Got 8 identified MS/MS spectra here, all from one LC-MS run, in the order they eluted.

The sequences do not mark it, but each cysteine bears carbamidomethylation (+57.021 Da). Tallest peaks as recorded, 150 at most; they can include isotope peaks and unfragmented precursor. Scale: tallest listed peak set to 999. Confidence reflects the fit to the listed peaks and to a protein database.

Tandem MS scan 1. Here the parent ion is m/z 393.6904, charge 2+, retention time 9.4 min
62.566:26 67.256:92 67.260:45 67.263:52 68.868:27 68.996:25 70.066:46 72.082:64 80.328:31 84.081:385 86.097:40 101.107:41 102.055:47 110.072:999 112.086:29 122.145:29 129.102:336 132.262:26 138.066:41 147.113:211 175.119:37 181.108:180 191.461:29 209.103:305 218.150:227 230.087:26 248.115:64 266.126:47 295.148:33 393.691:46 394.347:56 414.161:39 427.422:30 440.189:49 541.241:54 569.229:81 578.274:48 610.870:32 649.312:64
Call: HAGSSEAK 99%
Formula: C31H51N11O13
Share of listed intensity explained: 78%
Peak annotations: 147.113 [y1] | 218.150 [y2] | 578.274 [y6] | 649.312 [y7] | 209.103 [b2] | 266.126 [b3] | 440.189 [b5] | 569.229 [b6] | 129.102 [y1-H2O] | 248.115 [b3-H2O] | 181.108 [a2] | 393.691 [precursor²⁺] | 84.081 [imm(K-NH3)] | 101.107 [imm(K)] | 102.055 [imm(E)] | 110.072 [imm(H)]

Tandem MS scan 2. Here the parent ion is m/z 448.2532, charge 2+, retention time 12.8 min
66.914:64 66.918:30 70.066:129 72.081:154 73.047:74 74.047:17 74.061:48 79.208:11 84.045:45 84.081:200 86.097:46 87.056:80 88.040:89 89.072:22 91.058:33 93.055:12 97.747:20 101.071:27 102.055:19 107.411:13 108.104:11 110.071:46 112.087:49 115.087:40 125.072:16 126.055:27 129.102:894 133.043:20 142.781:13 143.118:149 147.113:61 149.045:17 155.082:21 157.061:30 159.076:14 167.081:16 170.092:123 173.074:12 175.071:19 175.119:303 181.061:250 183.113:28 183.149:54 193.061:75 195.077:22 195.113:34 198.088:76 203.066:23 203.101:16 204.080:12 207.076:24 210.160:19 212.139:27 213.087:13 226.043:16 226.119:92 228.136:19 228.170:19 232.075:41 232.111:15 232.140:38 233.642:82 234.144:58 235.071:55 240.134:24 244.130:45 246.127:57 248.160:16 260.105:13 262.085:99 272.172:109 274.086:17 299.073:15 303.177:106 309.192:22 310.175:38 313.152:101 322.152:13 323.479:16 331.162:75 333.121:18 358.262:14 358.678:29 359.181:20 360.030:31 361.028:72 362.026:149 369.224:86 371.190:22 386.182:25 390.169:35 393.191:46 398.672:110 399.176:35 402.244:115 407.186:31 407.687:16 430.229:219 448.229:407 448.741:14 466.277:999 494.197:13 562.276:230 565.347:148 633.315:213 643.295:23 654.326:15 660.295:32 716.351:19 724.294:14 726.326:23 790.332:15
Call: SDKVPPPR 99%
Formula: C39H66N12O12
Share of listed intensity explained: 34%
Peak annotations: 175.119 [y1] | 272.172 [y2] | 369.224 [y3] | 466.277 [y4] | 233.642 [y4²⁺] | 565.347 [y5] | 203.066 [b2] | 331.162 [b3] | 430.229 [b4] | 313.152 [b3-H2O] | 175.071 [a2] | 70.066 [imm(P)] | 72.081 [imm(V)] | 84.081 [imm(K-NH3)] | 88.040 [imm(D)] | 112.087 [imm(R-NH3)]
Likely also present: NM[Oxidation]ACVQR (2+), giving 262.085 [b2] | 303.177 [y2] | 333.121 [b3] | 402.244 [y3] | 562.276 [y4] | 633.315 [y5]

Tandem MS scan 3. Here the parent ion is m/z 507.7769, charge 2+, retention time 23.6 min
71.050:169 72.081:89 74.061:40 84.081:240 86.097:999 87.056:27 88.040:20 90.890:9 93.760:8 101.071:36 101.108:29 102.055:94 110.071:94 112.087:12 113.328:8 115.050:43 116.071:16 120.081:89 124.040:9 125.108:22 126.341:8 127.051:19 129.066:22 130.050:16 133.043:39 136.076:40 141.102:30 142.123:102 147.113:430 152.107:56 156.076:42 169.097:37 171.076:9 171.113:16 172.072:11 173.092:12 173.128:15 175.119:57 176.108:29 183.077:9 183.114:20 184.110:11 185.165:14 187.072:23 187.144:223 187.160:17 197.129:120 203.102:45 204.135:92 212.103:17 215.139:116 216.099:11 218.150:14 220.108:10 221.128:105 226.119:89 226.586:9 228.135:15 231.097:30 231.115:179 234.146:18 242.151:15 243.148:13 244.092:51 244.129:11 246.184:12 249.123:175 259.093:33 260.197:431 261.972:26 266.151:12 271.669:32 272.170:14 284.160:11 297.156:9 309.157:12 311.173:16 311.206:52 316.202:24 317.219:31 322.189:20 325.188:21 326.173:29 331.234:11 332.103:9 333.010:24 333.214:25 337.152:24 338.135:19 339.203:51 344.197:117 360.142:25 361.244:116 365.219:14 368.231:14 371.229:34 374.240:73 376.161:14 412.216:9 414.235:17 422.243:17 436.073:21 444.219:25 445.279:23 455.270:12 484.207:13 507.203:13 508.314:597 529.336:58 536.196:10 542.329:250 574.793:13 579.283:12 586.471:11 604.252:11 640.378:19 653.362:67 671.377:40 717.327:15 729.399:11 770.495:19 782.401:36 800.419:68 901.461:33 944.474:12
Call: LTEEPAGLGK 99%
Formula: C44H75N11O16
Share of listed intensity explained: 48%
Peak annotations: 147.113 [y1] | 204.135 [y2] | 317.219 [y3] | 374.240 [y4] | 445.279 [y5] | 542.329 [y6] | 271.669 [y6²⁺] | 671.377 [y7] | 800.419 [y8] | 901.461 [y9] | 215.139 [b2] | 653.362 [y7-H2O] | 782.401 [y8-H2O] | 197.129 [b2-H2O] | 326.173 [b3-H2O] | 187.144 [a2] | 101.071 [internal AG-CO] | 129.066 [internal AG] | 141.102 [internal PA-CO] | 169.097 [internal PA] | 171.113 [internal GL] | 203.102 [internal TE-CO] | 226.119 [internal PAG] | 228.135 [internal GLG] | 231.097 [internal TE] | 242.151 [internal AGL] | 259.093 [internal EE] | 339.203 [internal PAGL] | 360.142 [internal TEE] | 74.061 [imm(T)] | 84.081 [imm(K-NH3)] | 86.097 [imm(L/I)] | 101.108 [imm(K)] | 102.055 [imm(E)] | 272.170 [y6²⁺ M+1]

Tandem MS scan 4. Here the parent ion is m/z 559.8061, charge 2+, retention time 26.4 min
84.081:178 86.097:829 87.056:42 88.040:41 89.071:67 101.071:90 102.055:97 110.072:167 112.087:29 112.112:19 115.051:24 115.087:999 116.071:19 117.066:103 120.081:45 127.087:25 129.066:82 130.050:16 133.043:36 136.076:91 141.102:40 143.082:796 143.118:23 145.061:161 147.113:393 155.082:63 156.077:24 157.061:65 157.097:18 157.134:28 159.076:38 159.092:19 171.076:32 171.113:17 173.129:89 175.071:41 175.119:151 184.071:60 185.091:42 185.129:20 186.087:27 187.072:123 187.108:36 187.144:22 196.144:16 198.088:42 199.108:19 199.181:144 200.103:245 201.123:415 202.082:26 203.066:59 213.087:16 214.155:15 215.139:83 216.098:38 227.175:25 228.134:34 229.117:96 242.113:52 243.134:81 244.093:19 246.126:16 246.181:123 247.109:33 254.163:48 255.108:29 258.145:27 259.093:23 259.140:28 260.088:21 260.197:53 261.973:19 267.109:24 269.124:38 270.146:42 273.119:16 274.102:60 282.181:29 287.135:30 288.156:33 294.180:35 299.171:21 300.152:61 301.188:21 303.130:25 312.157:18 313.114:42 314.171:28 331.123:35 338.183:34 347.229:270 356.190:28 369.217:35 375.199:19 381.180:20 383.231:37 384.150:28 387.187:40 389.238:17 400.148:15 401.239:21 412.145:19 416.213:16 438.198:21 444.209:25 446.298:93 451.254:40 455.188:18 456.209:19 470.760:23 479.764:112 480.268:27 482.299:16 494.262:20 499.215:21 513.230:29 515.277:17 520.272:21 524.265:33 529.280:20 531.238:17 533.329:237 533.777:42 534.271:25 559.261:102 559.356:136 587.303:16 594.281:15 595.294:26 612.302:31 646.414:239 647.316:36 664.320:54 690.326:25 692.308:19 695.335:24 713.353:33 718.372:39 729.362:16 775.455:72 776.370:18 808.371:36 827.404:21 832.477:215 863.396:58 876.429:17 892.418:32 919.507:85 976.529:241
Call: AAGSGELSVTVK 99%
Formula: C47H83N13O18
Share of listed intensity explained: 66%
Peak annotations: 147.113 [y1] | 246.181 [y2] | 347.229 [y3] | 446.298 [y4] | 533.329 [y5] | 646.414 [y6] | 775.455 [y7] | 832.477 [y8] | 919.507 [y9] | 976.529 [y10] | 143.082 [b2] | 200.103 [b3] | 287.135 [b4] | 451.254 [y9-H2O²⁺] | 479.764 [y10-H2O²⁺] | 515.277 [y11-H2O²⁺] | 269.124 [b4-H2O] | 455.188 [b6-H2O] | 115.087 [a2] | 259.140 [a4] | 101.071 [internal AG-CO] | 117.066 [internal GS-CO] | 129.066 [internal AG] | 145.061 [internal GS] | 159.076 [internal GE-CO] | 173.129 [internal LS-CO] | 184.071 [internal GSG-H2O] | 187.072 [internal GE] | 187.108 [internal SV] | 198.088 [internal AGS-H2O] | 201.123 [internal LS] | 202.082 [internal GSG] | 215.139 [internal EL-CO] | 216.098 [internal AGS] | 243.134 [internal EL] | 270.146 [internal SVT-H2O] | 273.119 [internal AGSG] | 274.102 [internal SGE] | 288.156 [internal SVT] | 331.123 [internal GSGE] | 387.187 [internal SGEL] | 401.239 [internal LSVT] | 84.081 [imm(K-NH3)] | 86.097 [imm(L/I)] | 102.055 [imm(E)] | 480.268 [y10-H2O²⁺ M+1]

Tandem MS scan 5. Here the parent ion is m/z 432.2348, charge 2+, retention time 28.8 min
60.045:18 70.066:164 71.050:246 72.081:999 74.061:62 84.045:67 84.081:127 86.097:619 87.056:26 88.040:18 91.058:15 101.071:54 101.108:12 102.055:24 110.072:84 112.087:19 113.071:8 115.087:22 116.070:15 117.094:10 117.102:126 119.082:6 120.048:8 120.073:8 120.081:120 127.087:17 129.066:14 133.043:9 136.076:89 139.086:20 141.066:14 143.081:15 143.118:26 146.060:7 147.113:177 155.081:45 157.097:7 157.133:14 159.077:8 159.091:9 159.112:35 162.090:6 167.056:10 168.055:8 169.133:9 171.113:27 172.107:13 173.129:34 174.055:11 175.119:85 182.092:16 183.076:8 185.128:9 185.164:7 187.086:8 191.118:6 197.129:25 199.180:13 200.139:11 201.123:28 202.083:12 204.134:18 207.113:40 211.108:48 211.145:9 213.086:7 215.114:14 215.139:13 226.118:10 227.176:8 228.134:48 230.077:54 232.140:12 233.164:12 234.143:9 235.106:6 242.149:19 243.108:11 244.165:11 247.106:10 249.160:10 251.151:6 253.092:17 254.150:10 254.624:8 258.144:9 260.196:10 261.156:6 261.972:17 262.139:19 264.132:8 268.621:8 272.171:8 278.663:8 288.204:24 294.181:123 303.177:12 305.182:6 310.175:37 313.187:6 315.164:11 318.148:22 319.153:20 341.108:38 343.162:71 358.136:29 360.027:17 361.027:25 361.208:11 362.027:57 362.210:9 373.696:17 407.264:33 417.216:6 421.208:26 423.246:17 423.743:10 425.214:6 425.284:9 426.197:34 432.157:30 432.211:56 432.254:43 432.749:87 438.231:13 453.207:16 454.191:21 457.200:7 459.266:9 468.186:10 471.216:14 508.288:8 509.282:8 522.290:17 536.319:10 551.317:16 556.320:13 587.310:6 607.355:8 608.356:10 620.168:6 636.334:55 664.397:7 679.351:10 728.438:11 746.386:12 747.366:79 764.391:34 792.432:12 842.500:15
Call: VQNDLFK 99%
Formula: C39H62N10O12
Share of listed intensity explained: 52%
Peak annotations: 147.113 [y1] | 294.181 [y2] | 407.264 [y3] | 522.290 [y4] | 636.334 [y5] | 764.391 [y6] | 228.134 [b2] | 457.200 [b4] | 746.386 [y6-H2O] | 747.366 [y6-NH3] | 373.696 [y6-H2O²⁺] | 211.108 [b2-NH3] | 200.139 [a2] | 202.083 [internal ND-CO] | 215.114 [internal QN-CO] | 230.077 [internal ND] | 243.108 [internal QN] | 343.162 [internal NDL] | 358.136 [internal QND] | 471.216 [internal QNDL] | 72.081 [imm(V)] | 84.045 [imm(Q-NH3)] | 84.081 [imm(K-NH3)] | 86.097 [imm(L/I)] | 87.056 [imm(N)] | 88.040 [imm(D)] | 101.071 [imm(Q)] | 101.108 [imm(K)] | 120.081 [imm(F)]

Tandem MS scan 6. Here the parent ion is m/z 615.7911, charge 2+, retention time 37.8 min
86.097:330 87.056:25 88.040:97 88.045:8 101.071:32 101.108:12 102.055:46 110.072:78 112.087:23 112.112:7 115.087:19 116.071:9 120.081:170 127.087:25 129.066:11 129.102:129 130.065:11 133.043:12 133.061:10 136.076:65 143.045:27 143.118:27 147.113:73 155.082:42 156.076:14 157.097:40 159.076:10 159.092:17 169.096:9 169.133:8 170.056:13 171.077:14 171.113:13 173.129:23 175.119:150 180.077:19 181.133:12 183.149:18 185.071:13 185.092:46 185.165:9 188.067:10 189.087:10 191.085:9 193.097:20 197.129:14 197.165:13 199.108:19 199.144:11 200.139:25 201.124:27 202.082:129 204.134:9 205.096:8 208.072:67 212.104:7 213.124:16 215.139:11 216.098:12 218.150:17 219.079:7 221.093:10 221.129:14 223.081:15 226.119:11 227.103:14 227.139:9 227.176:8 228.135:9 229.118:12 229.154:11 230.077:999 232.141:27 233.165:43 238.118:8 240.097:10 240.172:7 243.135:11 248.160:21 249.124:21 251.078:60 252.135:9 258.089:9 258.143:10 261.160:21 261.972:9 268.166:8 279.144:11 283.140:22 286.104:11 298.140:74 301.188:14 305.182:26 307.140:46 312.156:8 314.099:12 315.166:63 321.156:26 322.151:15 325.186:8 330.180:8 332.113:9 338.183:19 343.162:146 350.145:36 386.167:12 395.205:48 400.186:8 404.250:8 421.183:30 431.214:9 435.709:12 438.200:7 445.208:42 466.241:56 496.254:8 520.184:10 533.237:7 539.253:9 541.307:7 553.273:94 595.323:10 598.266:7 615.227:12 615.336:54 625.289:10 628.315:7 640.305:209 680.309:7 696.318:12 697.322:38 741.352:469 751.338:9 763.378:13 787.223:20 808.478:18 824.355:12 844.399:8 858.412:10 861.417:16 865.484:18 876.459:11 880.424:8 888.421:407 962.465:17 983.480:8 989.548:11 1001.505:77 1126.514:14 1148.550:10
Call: DNLFTSSAGYR 99%
Formula: C53H79N15O19
Share of listed intensity explained: 65%
Peak annotations: 175.119 [y1] | 338.183 [y2] | 395.205 [y3] | 466.241 [y4] | 553.273 [y5] | 640.305 [y6] | 741.352 [y7] | 888.421 [y8] | 1001.505 [y9] | 230.077 [b2] | 343.162 [b3] | 321.156 [y2-NH3] | 435.709 [y8-H2O²⁺] | 88.040 [a1] | 202.082 [a2] | 315.166 [a3] | 101.071 [internal AG-CO] | 129.066 [internal AG] | 159.076 [internal SA] | 171.077 [internal TS-H2O] | 189.087 [internal TS] | 193.097 [internal GY-CO] | 200.139 [internal NL-CO] | 216.098 [internal SAG] | 221.093 [internal GY] | 221.129 [internal FT-CO] | 228.135 [internal NL] | 233.165 [internal LF-CO] | 249.124 [internal FT] | 261.160 [internal LF] | 86.097 [imm(L/I)] | 87.056 [imm(N)] | 112.087 [imm(R-NH3)] | 120.081 [imm(F)] | 136.076 [imm(Y)]
Likely also present: SPEPGQTWTHEVFSSR (3+), giving 185.092 [b2] | 496.254 [y4] | 595.323 [y5] | 861.417 [y7] | 962.465 [y8] | 1148.550 [y9]

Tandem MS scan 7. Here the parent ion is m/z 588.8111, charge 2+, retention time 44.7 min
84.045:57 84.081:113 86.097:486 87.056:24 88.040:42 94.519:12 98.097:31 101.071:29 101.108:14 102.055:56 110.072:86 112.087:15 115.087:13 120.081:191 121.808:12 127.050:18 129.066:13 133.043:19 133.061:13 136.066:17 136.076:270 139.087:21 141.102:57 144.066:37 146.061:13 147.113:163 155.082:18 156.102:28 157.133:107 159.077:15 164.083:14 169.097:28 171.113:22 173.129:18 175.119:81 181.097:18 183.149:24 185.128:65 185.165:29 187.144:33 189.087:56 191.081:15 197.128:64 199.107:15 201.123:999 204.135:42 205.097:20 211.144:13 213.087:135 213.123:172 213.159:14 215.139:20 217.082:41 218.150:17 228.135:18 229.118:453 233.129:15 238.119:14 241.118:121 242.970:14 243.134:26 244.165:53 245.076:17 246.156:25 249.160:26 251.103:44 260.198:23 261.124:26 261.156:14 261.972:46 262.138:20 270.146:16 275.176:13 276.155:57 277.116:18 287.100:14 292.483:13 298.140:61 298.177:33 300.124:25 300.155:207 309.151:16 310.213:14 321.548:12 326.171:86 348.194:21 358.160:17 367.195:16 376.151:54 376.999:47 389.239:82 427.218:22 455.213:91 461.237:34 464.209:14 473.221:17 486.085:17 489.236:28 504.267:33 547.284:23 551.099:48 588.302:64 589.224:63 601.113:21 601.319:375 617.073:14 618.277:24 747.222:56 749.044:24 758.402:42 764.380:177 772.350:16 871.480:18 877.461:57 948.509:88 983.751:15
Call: DIALYPDIEK 99%
Formula: C54H85N11O18
Share of listed intensity explained: 62%
Peak annotations: 147.113 [y1] | 276.155 [y2] | 389.239 [y3] | 504.267 [y4] | 601.319 [y5] | 764.380 [y6] | 877.461 [y7] | 948.509 [y8] | 229.118 [b2] | 300.155 [b3] | 88.040 [a1] | 201.123 [a2] | 157.133 [internal IA-CO] | 185.128 [internal IA] | 213.087 [internal PD] | 215.139 [internal IE-CO] | 233.129 [internal YP-CO] | 243.134 [internal IE] | 261.124 [internal YP] | 326.171 [internal PDI] | 348.194 [internal ALY] | 358.160 [internal DIE] | 376.151 [internal YPD] | 455.213 [internal PDIE] | 489.236 [internal LYPD] | 84.045 [imm(E-H2O)] | 84.081 [imm(K-NH3)] | 86.097 [imm(L/I)] | 101.108 [imm(K)] | 102.055 [imm(E)] | 136.076 [imm(Y)]

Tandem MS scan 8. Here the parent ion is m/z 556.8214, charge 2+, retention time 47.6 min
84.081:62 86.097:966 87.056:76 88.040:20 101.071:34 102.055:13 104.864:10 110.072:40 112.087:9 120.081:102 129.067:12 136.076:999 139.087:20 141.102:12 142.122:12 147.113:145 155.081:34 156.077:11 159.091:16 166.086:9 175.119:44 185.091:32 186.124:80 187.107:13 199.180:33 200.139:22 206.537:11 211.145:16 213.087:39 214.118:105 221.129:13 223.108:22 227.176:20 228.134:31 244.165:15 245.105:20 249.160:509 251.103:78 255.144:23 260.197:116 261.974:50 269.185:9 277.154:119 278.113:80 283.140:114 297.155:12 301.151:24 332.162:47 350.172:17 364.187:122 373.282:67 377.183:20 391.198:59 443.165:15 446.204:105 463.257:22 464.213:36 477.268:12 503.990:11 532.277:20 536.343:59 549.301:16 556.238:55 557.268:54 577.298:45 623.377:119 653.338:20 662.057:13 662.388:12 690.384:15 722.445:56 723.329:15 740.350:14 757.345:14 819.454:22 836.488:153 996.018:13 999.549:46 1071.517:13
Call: LYNVSYLLK 99%
Formula: C54H85N11O14
Share of listed intensity explained: 81%
Peak annotations: 147.113 [y1] | 260.197 [y2] | 373.282 [y3] | 536.343 [y4] | 623.377 [y5] | 722.445 [y6] | 836.488 [y7] | 999.549 [y8] | 277.154 [b2] | 391.198 [b3] | 577.298 [b5] | 819.454 [y7-NH3] | 723.329 [b6-NH3] | 249.160 [a2] | 549.301 [a5] | 186.124 [internal NV-CO] | 187.107 [internal VS] | 199.180 [internal LL-CO] | 214.118 [internal NV] | 223.108 [internal SY-CO] | 227.176 [internal LL] | 251.103 [internal SY] | 278.113 [internal YN] | 283.140 [internal NVS-H2O] | 301.151 [internal NVS] | 332.162 [internal VSY-H2O] | 350.172 [internal VSY] | 364.187 [internal SYL] | 377.183 [internal YNV] | 463.257 [internal VSYL] | 464.213 [internal YNVS] | 477.268 [internal SYLL] | 84.081 [imm(K-NH3)] | 86.097 [imm(L/I)] | 87.056 [imm(N)] | 136.076 [imm(Y)]

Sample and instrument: The sample was sourced from Canis lupus familiaris. Conditions of this sample: strain: adipose-derived mesenchymal stem cells; material: secretome (conditioned culture medium); health: healthy donor; medium: serum-free DMEM low glucose, 48 h; extract: TCA/deoxycholate protein precipitation, trypsin digest. The protease used was trypsin. The peptides were measured on Q Exactive Plus.